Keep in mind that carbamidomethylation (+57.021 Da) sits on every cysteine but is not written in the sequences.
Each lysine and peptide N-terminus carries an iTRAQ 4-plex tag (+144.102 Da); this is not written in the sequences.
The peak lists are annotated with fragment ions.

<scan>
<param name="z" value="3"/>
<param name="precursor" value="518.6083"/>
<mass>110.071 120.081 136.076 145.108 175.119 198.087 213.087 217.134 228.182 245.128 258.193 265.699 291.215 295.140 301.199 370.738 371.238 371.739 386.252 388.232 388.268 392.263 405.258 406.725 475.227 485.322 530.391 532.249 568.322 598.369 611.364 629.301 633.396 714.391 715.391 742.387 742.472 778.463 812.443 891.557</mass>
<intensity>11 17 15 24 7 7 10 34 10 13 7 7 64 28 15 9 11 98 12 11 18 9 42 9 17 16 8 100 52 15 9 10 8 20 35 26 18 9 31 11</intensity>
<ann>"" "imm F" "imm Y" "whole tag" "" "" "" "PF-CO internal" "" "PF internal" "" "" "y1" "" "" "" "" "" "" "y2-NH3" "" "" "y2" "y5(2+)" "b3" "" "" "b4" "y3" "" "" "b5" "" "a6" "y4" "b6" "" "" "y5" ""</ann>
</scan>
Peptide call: DSQGPLPFYNK
ID confidence: 90%
Chemical formula: C66[13C]6H108N16[15N]2O20; Calculated monoisotopic mass: 1552.8129 Da; Explained intensity: 60%; Source protein: Mitochondrial dicarboxylate carrier (Slc25a10, Q9QZD8); Protein's organism: Mus musculus; Order taken from the database: D1-Q3

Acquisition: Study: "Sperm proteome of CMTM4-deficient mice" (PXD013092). The origin of the sample is Mus musculus. Recorded for this sample: material: sperm; itraq mix: Cmtm4 knockout and wild type. The peptides result from digestion with trypsin. The experiment used Q Exactive as its mass spectrometer.